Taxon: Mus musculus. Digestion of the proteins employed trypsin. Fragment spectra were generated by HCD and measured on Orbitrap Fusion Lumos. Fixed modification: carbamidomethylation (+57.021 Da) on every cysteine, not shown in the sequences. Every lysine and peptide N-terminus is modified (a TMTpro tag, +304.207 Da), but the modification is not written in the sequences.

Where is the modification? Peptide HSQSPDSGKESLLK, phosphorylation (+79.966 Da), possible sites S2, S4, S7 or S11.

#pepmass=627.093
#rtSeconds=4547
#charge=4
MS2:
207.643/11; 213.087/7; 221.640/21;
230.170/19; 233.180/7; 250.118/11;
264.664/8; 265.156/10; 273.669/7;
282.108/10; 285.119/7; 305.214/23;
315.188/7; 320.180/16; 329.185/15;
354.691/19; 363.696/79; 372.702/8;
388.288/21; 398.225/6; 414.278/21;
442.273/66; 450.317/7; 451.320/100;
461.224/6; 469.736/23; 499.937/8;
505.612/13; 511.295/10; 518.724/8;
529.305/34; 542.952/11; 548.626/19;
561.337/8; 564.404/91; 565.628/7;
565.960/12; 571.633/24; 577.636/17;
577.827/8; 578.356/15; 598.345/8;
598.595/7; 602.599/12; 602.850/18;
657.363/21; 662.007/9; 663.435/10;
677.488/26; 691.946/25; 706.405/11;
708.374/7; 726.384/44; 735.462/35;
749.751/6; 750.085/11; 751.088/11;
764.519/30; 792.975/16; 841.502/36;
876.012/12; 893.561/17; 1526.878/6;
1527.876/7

With the modification at S4, the peptide reads HSQS[Phospho]PDSGKESLLK. Modification at S4 explains b3^2 at 329.185, b2 at 529.305 and b3 at 657.363; modification at S2 does not. Evidence: y8^2 at 735.462, y9^2 at 792.975 and y10^2 at 841.502. Fits S4. Does not fit S7. y8^2 at 735.462, y4 at 764.519 and y10^2 at 841.502 can be explained by S4 but not by S11.

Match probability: 99%
Identified fragments: y1 (451.32), y2 (564.40), b4-H3PO4^2 (363.70), b1 (442.27), b4-H3PO4 (726.38), y10^2 (841.50), y8^2 (735.46), b2 (529.31), y4 (764.52), y3 (677.49), y7^2 (691.95), b6-H3PO4^2 (469.74), tag ion (305.21), b1^2 (221.64), a1 (414.28), b3 (657.36), parent-H3PO4^4+i (602.85), y5 (893.56), b3-H2O^2 (320.18), y9^2 (792.98), b3^2 (329.19), parent-H3PO4^4 (602.60), y11-H3PO4^2 (876.01), int SGKE (706.41), b2^2 (265.16), b2-H2O (511.30), y6^2 (663.44), b6^2 (518.72), y10^3 (561.34), int PD (213.09)